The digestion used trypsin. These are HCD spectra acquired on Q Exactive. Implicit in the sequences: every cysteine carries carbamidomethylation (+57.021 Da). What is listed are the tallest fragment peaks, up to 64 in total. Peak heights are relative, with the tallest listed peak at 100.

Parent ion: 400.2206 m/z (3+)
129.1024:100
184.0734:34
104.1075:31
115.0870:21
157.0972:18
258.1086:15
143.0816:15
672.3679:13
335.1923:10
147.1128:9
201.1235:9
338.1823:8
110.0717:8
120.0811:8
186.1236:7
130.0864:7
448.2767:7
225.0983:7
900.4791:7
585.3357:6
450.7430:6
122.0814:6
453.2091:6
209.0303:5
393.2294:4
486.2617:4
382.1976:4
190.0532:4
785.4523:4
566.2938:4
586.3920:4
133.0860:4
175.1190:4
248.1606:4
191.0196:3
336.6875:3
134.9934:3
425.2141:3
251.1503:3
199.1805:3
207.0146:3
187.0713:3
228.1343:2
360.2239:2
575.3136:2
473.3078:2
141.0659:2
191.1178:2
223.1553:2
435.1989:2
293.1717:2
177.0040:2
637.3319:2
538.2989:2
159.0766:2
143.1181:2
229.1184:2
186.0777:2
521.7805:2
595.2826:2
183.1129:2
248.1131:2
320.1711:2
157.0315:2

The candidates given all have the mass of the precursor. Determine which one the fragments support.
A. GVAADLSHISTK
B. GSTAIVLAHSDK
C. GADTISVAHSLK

A

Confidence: very high
Marked peaks: 110.07 [imm(H)], 115.09 [internal AA-CO], 129.10 [a2], 130.09 [y1-NH3], 143.08 [internal AA], 147.11 [y1], 157.10 [b2], 159.08 [internal AD-CO], 183.11 [internal LS-H2O], 187.07 [internal AD], 201.12 [internal LS], 223.16 [internal HI-CO], 225.10 [internal SH], 228.13 [b3], 229.12 [internal DL], 248.16 [y2], 251.15 [internal HI], 258.11 [internal AAD], 293.17 [y5++], 320.17 [internal LSH-H2O], 335.19 [y3], 336.69 [y6++], 338.18 [internal LSH], 393.23 [y7++], 425.21 [internal SHIS], 448.28 [y4], 450.74 [y8++], 453.21 [internal DLSH], 486.26 [y9++], 521.78 [y10++], 585.34 [y5], 672.37 [y6], 785.45 [y7], 900.48 [y8]